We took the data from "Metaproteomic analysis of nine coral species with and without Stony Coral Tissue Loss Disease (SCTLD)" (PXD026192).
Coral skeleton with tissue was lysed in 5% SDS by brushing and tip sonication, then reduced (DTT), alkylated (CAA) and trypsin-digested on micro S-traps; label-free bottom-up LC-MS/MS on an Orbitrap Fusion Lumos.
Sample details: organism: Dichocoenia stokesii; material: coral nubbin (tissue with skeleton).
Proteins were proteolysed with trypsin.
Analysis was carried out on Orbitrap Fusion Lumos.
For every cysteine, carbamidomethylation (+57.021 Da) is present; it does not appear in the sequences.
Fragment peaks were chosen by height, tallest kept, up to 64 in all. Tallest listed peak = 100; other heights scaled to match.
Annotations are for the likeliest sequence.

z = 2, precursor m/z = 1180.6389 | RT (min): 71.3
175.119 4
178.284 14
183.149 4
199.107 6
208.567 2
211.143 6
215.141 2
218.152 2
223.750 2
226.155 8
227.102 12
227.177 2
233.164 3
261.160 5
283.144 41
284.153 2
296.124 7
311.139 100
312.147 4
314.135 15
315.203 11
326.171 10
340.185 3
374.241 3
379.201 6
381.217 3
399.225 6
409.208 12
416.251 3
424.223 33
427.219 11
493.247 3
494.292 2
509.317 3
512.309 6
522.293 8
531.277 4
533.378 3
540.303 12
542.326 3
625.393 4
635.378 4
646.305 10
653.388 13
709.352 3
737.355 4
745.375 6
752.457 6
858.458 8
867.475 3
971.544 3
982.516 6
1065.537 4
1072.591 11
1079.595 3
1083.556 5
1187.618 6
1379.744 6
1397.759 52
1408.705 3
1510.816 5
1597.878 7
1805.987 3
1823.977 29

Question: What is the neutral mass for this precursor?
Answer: From (m/z − 1.00728) × 2 we get 2359.263 Da.

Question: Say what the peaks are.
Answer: y2 +KA at 218.152; y3 +P at 315.203; y4 +T at 416.251; y5 +D at 531.277; y6 +D at 646.305; y7 +V at 745.375; y8 +L at 858.458; y9 +L at 971.544; y10 +T at 1072.591; y11 +D at 1187.618; y13 +PL at 1397.759; y15 +SL at 1597.878; y17 +PE at 1823.977; b2 +YF at 311.139; b3 +I at 424.223; y4-NH3 at 399.225; y13-H2O at 1379.744; a2 at 283.144; internal LP-CO at 183.149; internal TP at 199.107; internal LP at 211.143; internal TL at 215.141; internal PK at 226.155; internal PE at 227.102; internal IL at 227.177; internal FI-CO at 233.164; internal FI at 261.160; internal PES-H2O at 296.124; internal PES at 314.135; internal PLD at 326.171; internal LPE at 340.185; internal LPES at 427.219; internal PLDTL at 540.303; internal PLDTLL at 653.388

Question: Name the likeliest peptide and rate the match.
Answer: YFILPESLPLDTLLVDDTPKA (very strong, 99%)

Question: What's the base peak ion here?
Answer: m/z 311.139 represents b2, namely the first 2 residues (YF), charge 1+.

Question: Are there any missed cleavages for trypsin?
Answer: Missed cleavages: 1; C-terminal to K20.